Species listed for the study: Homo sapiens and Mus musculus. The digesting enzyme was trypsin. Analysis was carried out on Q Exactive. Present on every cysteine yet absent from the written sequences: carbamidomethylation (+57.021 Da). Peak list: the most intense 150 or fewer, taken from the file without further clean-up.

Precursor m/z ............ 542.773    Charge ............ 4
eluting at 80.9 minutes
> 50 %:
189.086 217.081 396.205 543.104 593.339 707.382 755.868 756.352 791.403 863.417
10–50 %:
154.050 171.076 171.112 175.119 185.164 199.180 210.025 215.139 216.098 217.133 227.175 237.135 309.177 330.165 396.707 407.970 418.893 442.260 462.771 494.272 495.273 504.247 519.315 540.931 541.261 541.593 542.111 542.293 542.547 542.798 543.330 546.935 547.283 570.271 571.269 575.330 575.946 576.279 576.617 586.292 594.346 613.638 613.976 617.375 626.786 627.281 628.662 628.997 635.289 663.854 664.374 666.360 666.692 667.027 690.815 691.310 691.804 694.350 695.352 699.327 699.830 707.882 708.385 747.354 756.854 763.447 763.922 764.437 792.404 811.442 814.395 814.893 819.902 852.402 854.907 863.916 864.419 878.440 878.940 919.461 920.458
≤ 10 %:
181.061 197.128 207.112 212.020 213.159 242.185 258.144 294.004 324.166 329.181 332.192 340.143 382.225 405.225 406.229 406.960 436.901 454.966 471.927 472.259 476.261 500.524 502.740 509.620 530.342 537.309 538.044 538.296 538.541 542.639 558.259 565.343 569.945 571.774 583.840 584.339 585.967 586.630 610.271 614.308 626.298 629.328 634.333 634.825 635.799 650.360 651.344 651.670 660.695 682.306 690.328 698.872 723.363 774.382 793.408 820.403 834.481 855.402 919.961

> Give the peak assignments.
217.081 = b2, 863.417 = y14 2+, 755.868 = y12 2+, 189.086 = a2, 575.946 = y14 3+, 699.327 = y11 2+, 576.279 = y14 3+ isotope, 863.916 = y14 2+ isotope, 694.350 = y17 3+, 699.830 = y11 2+ isotope, 571.269 = y9 2+, 175.119 = y1, 690.815 = y11-NH3 2+, 330.165 = b3, 613.976 = y15 3+ isotope, 613.638 = y15 3+, 864.419 = y14 2+ 2nd isotope, 504.247 = y12 3+, 819.902 = y13 2+, 626.786 = y10-NH3 2+, 309.177 = y5 2+, 854.907 = y14-NH3 2+, 546.935 = y13 3+, 747.354 = y12-NH3 2+, 576.617 = y14 3+ 2nd isotope, 855.402 = y14-NH3 2+ isotope, 571.774 = y9 2+ isotope, 820.403 = y13 2+ isotope, 723.363 = p 3+, 502.740 = y8 2+, 614.308 = y15 3+ 2nd isotope, 690.328 = y11-H2O 2+, 329.181 = int. LSQ, 626.298 = y10-H2O 2+

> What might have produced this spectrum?
SELLSQLQQHEEESRAQR, 0.99

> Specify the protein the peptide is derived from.
Small ribosomal subunit protein mS31 (MRPS31, Q92665, Homo sapiens), residues 175 to 192.

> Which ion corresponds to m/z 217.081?
Assignment for m/z 217.081: b2, i.e. the first 2 residues (SE), charge 1+.

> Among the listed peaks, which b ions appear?
b2 and b3.